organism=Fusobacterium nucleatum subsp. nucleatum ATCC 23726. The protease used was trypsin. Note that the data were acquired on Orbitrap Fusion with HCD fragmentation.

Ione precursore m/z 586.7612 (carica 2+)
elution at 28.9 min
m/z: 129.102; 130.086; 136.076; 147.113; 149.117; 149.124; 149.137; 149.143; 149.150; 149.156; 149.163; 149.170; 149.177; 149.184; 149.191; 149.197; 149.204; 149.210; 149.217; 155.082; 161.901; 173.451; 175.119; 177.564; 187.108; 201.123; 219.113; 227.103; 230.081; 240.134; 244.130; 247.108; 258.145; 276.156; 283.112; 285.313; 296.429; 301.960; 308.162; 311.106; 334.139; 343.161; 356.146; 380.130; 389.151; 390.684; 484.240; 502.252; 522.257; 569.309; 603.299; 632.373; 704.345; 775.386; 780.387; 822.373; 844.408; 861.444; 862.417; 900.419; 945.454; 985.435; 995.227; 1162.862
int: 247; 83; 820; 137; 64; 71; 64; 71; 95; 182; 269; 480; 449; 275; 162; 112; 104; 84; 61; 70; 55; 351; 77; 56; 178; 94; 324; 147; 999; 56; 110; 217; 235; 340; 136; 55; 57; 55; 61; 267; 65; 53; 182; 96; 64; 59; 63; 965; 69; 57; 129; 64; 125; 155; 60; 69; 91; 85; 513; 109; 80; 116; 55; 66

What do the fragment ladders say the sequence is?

The 2+ precursor at m/z 586.7612 corresponds to a neutral mass of 1171.508 Da.

Start at 19.018 (water plus a proton) and follow the y series from the C-terminus:
y1 147.113: +128.095 = K
y2 276.156: +129.043 = E
y4 502.252: +226.096 = a mass that would fit E + P
y5 603.299: +101.047 = T
y6 704.345: +101.046 = T
y7 775.386: +71.041 = A
y8 862.417: +87.031 = S
Difference between MH+ and the last y ion: 310.10 = a mass that would fit M(+15.99) + Y

These singly charged ions give only part of the sequence: <310.10>SATT<226.096>EK.

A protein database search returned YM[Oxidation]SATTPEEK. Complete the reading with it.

YM[Oxidation] accounts for the 310.10 gap (calc. 310.099).
PE accounts for the 226.096 gap (calc. 226.095).
Total: 1171.507 Da calculated, 1171.508 Da from the precursor.

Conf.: very high
Annotation: 129.10 [y1-H2O], 130.09 [y1-NH3], 136.08 [immonium Y], 147.11 [y1], 247.11 [b2-CH4SO], 258.15 [y2-H2O], 276.16 [y2], 283.11 [a2], 311.11 [b2], 334.14 [b3-CH4SO], 356.15 [int. PEE], 380.13 [b3-H2O], 484.24 [y4-H2O], 502.25 [y4], 603.30 [y5], 704.35 [y6], 775.39 [y7], 844.41 [y8-H2O], 862.42 [y8], 945.45 [y9-CH4SO]